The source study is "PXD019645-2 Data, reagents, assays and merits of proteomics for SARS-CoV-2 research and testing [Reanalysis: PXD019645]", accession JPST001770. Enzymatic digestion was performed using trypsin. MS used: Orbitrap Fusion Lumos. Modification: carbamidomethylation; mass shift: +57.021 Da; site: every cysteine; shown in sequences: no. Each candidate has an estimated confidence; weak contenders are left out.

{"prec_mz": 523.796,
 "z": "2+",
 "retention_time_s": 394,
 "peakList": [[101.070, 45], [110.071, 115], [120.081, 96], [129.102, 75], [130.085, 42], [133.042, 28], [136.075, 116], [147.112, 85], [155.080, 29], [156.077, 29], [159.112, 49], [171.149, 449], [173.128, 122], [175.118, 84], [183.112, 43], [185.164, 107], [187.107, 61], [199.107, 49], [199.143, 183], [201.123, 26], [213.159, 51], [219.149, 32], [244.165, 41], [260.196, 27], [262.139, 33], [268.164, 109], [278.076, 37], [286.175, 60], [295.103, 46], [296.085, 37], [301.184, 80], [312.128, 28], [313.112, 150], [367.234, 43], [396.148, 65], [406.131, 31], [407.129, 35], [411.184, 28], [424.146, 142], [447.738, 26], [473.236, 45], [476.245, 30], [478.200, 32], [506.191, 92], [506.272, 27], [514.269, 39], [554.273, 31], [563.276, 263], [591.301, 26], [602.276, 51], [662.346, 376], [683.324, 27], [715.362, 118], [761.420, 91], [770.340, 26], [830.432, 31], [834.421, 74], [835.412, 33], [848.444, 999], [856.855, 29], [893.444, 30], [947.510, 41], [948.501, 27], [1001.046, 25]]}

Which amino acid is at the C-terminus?
Arginine (R).

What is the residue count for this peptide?
10 residues in total.

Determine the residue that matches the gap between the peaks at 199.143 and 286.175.
The gap equals 87.032 and corresponds to serine (S), which has a residue mass of 87.032.

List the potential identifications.
VVSVVSATER
Probability: 99%
Lower-ranked matches: none

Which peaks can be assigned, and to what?
- 159.112: int(VS-CO)
- 171.149: a2
- 175.118: y1
- 187.107: int(VS)
- 199.143: b2
- 268.164: b3-H2O
- 286.175: b3
- 367.234: b4-H2O
- 476.245: y4
- 563.276: y5
- 662.346: y6
- 830.432: y8-H2O
- 848.444: y8
- 947.510: y9

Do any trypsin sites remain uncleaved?
It has none.